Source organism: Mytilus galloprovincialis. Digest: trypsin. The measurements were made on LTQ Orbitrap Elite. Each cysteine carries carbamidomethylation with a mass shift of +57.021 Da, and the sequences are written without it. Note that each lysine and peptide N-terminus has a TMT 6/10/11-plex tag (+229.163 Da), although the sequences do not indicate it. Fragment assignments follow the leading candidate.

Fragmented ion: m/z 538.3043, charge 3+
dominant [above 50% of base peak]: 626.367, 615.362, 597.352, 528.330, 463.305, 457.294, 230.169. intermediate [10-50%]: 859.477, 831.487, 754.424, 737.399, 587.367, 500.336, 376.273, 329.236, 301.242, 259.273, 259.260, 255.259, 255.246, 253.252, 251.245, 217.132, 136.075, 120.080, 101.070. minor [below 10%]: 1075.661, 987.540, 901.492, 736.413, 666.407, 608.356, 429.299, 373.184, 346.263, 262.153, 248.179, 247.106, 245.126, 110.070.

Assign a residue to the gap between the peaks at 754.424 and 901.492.
Here the gap is 147.068, a match for phenylalanine (F) with its residue mass of 147.068.

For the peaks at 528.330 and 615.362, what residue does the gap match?
Gap of 87.032 observed, consistent with residue mass 87.032 for serine (S).

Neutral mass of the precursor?
1611.891 Da; that is (m/z − 1.00728) times 3.

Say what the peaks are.
101.070 (Q immonium), 120.080 (F immonium), 136.075 (Y immonium), 217.132 (int. PF-CO), 230.169 (cleaved tag), 245.126 (int. PF), 301.242 (a1), 329.236 (b1), 373.184 (int. PFQ), 376.273 (y1), 429.299 (a2), 457.294 (b2), 463.305 (y2), 500.336 (a3), 528.330 (b3), 587.367 (a4), 597.352 (b4-H2O), 608.356 (y3-H2O), 615.362 (b4), 626.367 (y3), 736.413 (y4-H2O), 737.399 (y4-NH3), 754.424 (y4), 831.487 (a6), 859.477 (b6), 901.492 (y5), 987.540 (b7)

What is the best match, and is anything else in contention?
#1 VQASPFQYSK (near certain)